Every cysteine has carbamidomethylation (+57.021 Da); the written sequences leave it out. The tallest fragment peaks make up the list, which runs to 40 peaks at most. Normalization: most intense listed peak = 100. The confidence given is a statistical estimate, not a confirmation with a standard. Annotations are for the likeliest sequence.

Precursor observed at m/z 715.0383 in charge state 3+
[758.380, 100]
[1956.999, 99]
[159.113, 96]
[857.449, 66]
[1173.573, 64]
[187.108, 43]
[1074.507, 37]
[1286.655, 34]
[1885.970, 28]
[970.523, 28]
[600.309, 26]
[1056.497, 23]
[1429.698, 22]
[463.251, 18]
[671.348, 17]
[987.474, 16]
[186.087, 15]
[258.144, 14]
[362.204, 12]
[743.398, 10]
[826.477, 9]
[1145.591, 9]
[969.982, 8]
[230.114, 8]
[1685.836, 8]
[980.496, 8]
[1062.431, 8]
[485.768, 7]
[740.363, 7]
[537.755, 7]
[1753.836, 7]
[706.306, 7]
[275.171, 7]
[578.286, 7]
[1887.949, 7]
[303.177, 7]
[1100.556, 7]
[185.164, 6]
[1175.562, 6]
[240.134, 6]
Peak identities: {"159.113": "a2", "187.108": "b2", "240.134": "b3-H2O", "258.144": "b3", "275.171": "y3", "362.204": "y4", "463.251": "y5", "485.768": "y10++", "537.755": "b10++", "578.286": "b11-H2O++", "600.309": "y6", "671.348": "y7", "740.363": "y8-H2O", "743.398": "b7", "758.380": "y8", "857.449": "y9", "970.523": "y10", "987.474": "b9", "1056.497": "b10-H2O", "1074.507": "b10", "1173.573": "b11", "1286.655": "b12", "1685.836": "y16", "1885.970": "y18", "1956.999": "y19"}
What it could be:
1) SVASIERDESVLVSAHTSAGK 99%
Molecular formula: C89H151N27O34
Calculated mass: 2142.0917 Da
Mass error: +0.7 ppm
Matched intensity: 85%
Residues whose order the peaks leave open: S1-V2, S4-I5, E6-R7, D8-E9, A19-K21

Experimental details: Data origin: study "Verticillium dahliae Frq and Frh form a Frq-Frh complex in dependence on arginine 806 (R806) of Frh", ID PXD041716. Sample source (organism): Verticillium dahliae JR2. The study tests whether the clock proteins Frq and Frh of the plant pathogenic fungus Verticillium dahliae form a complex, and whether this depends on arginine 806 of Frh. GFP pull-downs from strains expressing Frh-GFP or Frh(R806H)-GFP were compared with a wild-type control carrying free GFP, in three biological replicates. Mycelia grown 2 days in simulated xylem medium in light; GFP-trap pull-down; chloroform-methanol extraction; trypsin digestion with RapiGest; StageTip cleanup; LC-MS/MS on Q Exactive HF (HCD); MaxQuant/Perseus label-free analysis. Experimental condition: strain: JR2; material: mycelium; medium: simulated xylem medium; time: 2 days; extract: GFP pull-down eluate. Peptides were produced with trypsin as the protease. Instrument = Q Exactive HF. The software merged each recognised isotope cluster into one peak at charge 1.